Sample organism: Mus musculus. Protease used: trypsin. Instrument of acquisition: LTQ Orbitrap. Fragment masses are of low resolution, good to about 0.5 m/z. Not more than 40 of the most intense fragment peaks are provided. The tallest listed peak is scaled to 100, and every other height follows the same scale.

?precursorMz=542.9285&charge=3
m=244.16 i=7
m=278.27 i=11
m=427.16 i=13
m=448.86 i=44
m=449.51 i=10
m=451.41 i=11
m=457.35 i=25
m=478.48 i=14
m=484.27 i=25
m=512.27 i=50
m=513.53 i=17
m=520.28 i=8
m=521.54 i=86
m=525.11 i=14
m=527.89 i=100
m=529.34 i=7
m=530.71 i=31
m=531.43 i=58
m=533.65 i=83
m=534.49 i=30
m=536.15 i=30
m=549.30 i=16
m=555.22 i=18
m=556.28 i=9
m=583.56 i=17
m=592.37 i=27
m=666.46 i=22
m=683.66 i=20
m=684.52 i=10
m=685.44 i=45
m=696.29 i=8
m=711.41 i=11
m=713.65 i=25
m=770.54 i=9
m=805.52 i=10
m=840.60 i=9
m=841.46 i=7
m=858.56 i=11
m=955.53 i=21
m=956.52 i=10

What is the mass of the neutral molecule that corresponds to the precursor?
Mass (neutral) 1625.764 Da, computed as (m/z − 1.00728) × 3.

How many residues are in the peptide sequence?
Peptide length = 14 residues.

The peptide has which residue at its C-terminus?
Arginine (R).

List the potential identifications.
QEWESAGQQAPHPR[Label:13C(6)] (confidence 99%)

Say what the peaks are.
278.27,y2
512.27,y4
711.41,y6
448.86,y8(2+)
484.27,y9(2+)
527.89,y10(2+)
592.37,y11(2+)
685.44,y12(2+)
457.35,y12(3+)
427.16,b3-NH3
555.22,b4-H2O
549.30,b10-H2O(2+)
666.46,b12-H2O(2+)
583.56,y5 or y11-H2O(2+)

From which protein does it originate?
Drebrin-like protein (Dbnl, Q62418), residues 253 to 266.

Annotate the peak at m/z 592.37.
m/z 592.37 = y11(2+); the last 11 residues (ESAGQQAPHPR), charge 2+.

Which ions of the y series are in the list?
y2, y4, y6, y8, y9, y10, y11 and y12.